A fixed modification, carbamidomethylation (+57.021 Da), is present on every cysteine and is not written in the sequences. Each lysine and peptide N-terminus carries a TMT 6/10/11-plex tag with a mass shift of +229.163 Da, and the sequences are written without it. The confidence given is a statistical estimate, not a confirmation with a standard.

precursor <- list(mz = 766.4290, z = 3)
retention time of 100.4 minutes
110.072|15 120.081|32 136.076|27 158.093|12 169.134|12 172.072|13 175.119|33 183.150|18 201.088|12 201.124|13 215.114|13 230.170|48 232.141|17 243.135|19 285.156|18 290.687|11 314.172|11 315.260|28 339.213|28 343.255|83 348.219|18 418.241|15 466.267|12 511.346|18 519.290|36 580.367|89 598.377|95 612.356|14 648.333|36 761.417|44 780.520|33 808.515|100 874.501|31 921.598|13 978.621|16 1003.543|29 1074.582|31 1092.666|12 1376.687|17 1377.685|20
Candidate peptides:
1. IPASPIIGNMAELLETSVGR	almost certain
Modifications: only the fixed ones | Molecular formula: C98[13C]4H174N25[15N]O31S | Monoisotopic mass: 2296.2664 Da | Error: -0.5 ppm | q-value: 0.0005 | Protein: Titin (clone 1.14, B7Z0I8) | Neutral mass: 2296.265 Da
Ion assignments: y1-17 158.093, internal-GN 172.072, y1 175.119, internal-AE 201.088, y2-17 215.114, intact tag 230.170, y2 232.141, internal-EL 243.135, internal-IGN 285.156, internal-AEL 314.172, a1 315.260, b1 343.255, y4 418.241, internal-PASPI 466.267, b3 511.346, y5 519.290, b4-18 580.367, b4 598.377, y6 648.333, y7 761.417, a6 780.520, b6 808.515, y8 874.501, b7 921.598, b8 978.621, y9 1003.543, y10 1074.582, b9 1092.666, y13 1376.687, y13 iso1 1377.685

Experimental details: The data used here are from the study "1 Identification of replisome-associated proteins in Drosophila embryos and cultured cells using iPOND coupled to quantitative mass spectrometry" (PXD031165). The material is from Drosophila melanogaster. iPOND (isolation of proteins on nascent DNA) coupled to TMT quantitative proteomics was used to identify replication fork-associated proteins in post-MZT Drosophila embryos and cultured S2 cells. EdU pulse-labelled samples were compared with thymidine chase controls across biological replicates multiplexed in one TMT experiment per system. Sample conditions: extract: iPOND streptavidin pull-down of EdU-labelled nascent chromatin; multiplexed conditions: EdU pulse and thymidine chase replicates. Protein digestion was performed with trypsin. Peptides were fragmented with HCD.